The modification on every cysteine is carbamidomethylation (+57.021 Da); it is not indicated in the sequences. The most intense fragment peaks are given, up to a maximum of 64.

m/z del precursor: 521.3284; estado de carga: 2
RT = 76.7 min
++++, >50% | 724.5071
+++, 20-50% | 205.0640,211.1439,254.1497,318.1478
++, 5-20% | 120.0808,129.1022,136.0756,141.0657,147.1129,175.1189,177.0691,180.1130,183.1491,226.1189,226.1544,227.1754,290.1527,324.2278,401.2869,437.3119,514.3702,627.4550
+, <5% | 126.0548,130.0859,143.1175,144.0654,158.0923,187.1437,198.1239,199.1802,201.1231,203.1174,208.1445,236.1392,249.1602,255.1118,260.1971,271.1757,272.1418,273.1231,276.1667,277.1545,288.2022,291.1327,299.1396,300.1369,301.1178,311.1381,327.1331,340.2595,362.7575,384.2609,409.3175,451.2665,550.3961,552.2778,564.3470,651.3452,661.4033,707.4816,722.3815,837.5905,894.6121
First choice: M[+15.9949]GIPLILIR [almost certain]
Matched intensity: 72%; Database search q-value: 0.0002; From protein: Adenine phosphoribosyltransferase (apt, Q73M27); Position in protein: 85-93; Species: Treponema denticola
Explained peaks:
175.1189  y1
288.2022  y2
401.2869  y3
514.3702  y4
627.4550  y5
724.5071  y6
362.7575  y6^2
837.5905  y7
894.6121  y8
205.0640  b2
318.1478  b3
158.0923  y1-NH3
271.1757  y2-NH3
384.2609  y3-NH3
707.4816  y6-NH3
141.0657  b2-CH4SO
254.1497  b3-CH4SO
300.1369  b3-H2O
177.0691  a2
290.1527  a3
183.1491  internal IP-CO
199.1802  internal LI-CO
211.1439  internal IP
227.1754  internal LI
324.2278  internal IPL
340.2595  internal LIL
437.3119  internal IPLI
550.3961  internal PLILI

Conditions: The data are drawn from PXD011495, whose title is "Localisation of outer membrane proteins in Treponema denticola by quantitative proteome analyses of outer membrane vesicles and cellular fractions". The sample material stems from Treponema denticola ATCC 35405. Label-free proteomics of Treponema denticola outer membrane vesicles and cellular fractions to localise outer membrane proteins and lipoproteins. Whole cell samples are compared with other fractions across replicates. Sample conditions: strain: ATCC 35405. For digestion, trypsin was used. Instrument used: Q Exactive.